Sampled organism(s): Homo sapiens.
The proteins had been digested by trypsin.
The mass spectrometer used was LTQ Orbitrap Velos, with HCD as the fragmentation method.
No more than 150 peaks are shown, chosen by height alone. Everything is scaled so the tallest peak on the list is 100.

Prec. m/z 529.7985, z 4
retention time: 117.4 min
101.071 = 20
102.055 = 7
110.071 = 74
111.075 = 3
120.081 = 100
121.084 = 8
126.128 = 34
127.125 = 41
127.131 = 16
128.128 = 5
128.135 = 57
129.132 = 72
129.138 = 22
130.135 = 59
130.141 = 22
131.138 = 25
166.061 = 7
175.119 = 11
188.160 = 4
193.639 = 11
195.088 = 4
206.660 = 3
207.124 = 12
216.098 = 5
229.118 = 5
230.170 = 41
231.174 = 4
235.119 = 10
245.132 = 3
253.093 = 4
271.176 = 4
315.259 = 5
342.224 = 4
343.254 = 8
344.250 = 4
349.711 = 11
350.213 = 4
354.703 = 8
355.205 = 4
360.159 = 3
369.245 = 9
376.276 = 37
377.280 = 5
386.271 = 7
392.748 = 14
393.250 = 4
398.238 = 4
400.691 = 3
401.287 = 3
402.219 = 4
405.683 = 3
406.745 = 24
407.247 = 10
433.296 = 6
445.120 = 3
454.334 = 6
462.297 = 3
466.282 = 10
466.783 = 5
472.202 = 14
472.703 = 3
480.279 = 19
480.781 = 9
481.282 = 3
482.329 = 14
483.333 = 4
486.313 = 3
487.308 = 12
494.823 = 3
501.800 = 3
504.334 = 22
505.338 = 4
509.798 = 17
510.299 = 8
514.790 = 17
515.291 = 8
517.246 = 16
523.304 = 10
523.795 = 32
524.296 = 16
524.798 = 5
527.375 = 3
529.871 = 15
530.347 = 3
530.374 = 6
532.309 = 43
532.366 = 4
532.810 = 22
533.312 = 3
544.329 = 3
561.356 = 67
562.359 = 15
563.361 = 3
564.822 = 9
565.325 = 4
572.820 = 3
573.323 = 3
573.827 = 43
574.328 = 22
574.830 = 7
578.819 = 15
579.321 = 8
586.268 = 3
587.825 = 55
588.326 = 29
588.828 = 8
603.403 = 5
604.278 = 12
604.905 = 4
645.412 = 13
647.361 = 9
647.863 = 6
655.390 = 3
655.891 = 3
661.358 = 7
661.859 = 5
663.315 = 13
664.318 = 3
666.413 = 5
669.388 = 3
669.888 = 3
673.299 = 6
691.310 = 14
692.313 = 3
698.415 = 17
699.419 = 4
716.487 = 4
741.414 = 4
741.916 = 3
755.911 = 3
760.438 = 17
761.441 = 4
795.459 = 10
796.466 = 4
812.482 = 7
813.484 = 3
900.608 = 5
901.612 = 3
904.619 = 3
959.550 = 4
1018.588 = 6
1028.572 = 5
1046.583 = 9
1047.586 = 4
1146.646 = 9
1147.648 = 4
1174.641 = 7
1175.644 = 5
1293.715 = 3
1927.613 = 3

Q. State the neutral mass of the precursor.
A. 2115.165 Da, where the mass equals 4 times (m/z − 1.00728).

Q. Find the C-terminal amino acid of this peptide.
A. K = lysine.

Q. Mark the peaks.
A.
  101.071 Q immonium
  102.055 E immonium
  110.071 H immonium
  111.075 H immonium 13C
  120.081 F immonium
  121.084 F immonium 13C
  126.128 reporter ion
  127.125 reporter ion
  127.131 reporter ion
  128.128 reporter ion
  128.135 reporter ion
  129.132 reporter ion
  129.138 reporter ion
  130.135 reporter ion
  130.141 reporter ion
  131.138 reporter ion
  193.639 b1²⁺
  195.088 int HG
  207.124 int PH-CO
  216.098 int SQ
  230.170 whole tag
  231.174 whole tag 13C
  235.119 int PH
  342.224 b4²⁺
  349.711 y4²⁺
  350.213 y4²⁺ 13C
  376.276 y1
  377.280 y1 13C
  386.271 b1
  398.238 y5²⁺
  406.745 b5²⁺
  407.247 b5²⁺ 13C
  480.279 b6²⁺
  480.781 b6²⁺ 13C
  481.282 b6²⁺ 13C2
  482.329 b2-NH3
  483.333 b2-NH3 13C
  487.308 y2-NH3
  504.334 y2
  505.338 y2 13C
  514.790 b7-H2O²⁺
  515.291 b7-H2O²⁺ 13C
  523.795 b7²⁺
  524.296 b7²⁺ 13C
  524.798 b7²⁺ 13C2
  544.329 y3-NH3
  561.356 y3
  562.359 y3 13C
  563.361 y3 13C2
  578.819 b8-H2O²⁺
  579.321 b8-H2O²⁺ 13C
  587.825 b8²⁺
  588.326 b8²⁺ 13C
  588.828 b8²⁺ 13C2
  661.358 b9²⁺
  661.859 b9²⁺ 13C
  666.413 b4-NH3
  698.415 y4
  699.419 y4 13C
  812.482 b5
  813.484 b5 13C
  959.550 b6
  1018.588 a7
  1028.572 b7-H2O
  1046.583 b7
  1047.586 b7 13C
  1146.646 a8
  1147.648 a8 13C
  1174.641 b8
  1175.644 b8 13C

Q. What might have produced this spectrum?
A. {"(+229.16)-RLPSEFSQFPHGQK(+229.16)": "99%"}

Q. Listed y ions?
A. y1, y2, y3, y4 and y5.

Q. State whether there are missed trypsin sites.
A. Yes, 1: after R1.